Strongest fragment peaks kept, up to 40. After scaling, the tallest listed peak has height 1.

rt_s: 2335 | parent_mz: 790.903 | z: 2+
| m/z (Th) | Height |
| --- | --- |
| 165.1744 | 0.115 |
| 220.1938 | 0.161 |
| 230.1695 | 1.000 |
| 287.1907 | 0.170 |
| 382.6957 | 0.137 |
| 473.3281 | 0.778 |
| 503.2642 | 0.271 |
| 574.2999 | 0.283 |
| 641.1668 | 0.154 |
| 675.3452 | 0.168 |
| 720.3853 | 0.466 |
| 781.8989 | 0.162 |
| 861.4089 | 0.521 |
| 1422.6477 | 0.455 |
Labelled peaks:
- y2, 473.33
- y4, 720.39
- b1, 287.19
- b3, 503.26
- b4, 574.30
- b5, 675.35
- b7, 861.41
- prec-H2O++, 781.90
- tag ion, 230.17
Assignment: [+229.1629]-GSEATADSC[+57.0215]PK[+229.1629] (near certain, 99%)
Modified residues: a TMT 6/10/11-plex tag on the N-terminus, carbamidomethylation on C9 and a TMT 6/10/11-plex tag on K11 | Calculated monoisotopic mass: 1579.7918 Da | Bonds covered: 6 of 10 | Precursor neutral mass: 1579.791 Da

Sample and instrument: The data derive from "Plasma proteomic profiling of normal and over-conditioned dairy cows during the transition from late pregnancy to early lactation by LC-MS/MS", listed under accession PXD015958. The analysed material came from Bos taurus. Conditions of this sample: strain: Holstein; material: blood plasma. Digest: trypsin. Instrument = Q Exactive Plus.